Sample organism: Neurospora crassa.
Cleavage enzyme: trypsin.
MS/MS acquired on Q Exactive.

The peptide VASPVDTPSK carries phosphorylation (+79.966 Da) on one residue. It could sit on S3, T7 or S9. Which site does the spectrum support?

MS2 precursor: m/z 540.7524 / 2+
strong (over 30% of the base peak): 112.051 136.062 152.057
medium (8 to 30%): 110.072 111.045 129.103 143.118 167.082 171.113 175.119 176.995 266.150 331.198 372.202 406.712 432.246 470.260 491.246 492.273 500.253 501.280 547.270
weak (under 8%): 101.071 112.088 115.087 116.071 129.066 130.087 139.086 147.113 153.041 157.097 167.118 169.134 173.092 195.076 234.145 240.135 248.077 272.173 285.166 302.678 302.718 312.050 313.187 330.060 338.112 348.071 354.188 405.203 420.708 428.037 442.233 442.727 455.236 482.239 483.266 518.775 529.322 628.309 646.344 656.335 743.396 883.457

The modified residue is S3: VAS[Phospho]PVDTPSK. Localization to S3 is in line with y_7 2+ at 372.202, y_4 at 432.246 and y_5 at 547.270; localization to T7 is not. Compatible with y_3 at 331.198, y_4 at 432.246 and y_5 at 547.270: S3. Not compatible: S9.

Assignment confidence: 99%
Identified fragments: y_1-H2O at 129.10 | y_3 at 331.20 | y_5 at 547.27 | y_4 at 432.25 | a_2 at 143.12 | y_7 2+ at 372.20 | b_2 at 171.11 | y_8-H3PO4 2+ at 406.71 | y_1 at 147.11 | y_7 at 743.40 | y_6 at 646.34 | y_9-H3PO4 2+ at 442.23 | b_3-H3PO4 at 240.14 | y_1-NH3 at 130.09 | y_2 at 234.15 | y_3-H2O at 313.19 | b_3 at 338.11 | y_9-H3PO4 at 883.46